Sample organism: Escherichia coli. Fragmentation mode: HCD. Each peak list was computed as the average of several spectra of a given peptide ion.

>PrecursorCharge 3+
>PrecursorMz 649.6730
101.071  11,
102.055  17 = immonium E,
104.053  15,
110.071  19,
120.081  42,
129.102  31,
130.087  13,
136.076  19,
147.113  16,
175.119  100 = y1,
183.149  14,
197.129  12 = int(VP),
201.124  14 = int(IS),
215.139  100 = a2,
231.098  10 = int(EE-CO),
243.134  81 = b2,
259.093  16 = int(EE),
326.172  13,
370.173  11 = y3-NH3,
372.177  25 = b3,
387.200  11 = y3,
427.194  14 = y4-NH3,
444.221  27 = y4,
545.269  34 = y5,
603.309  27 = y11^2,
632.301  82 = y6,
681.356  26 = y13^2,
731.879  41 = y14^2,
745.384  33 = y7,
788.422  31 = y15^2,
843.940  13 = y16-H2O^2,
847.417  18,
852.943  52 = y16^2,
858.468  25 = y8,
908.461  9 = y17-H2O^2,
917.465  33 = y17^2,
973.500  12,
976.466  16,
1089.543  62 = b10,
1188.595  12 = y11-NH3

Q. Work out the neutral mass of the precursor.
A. Result 1945.997 Da; calc: (m/z − 1.00728) × 3.

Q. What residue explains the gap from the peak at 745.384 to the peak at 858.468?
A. The spacing of 113.084 matches leucine or isoleucine (L/I), whose residue mass is 113.084.

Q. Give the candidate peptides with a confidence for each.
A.
  IEELTGVPIDIISTGPDR and a sodium ion in place of a proton (+21.982 Da), position not fixed by the fragments (confident)

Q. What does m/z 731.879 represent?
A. m/z 731.879, ion y14^2, the last 14 residues (TGVPIDIISTGPDR), charge 2+.

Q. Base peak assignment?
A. The peak at m/z 215.139 belongs to a2, i.e. the first 2 residues (IE), charge 1+, minus CO.

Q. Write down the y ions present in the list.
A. y1, y3, y4, y5, y6, y7, y8, y11, y13, y14, y15, y16 and y17.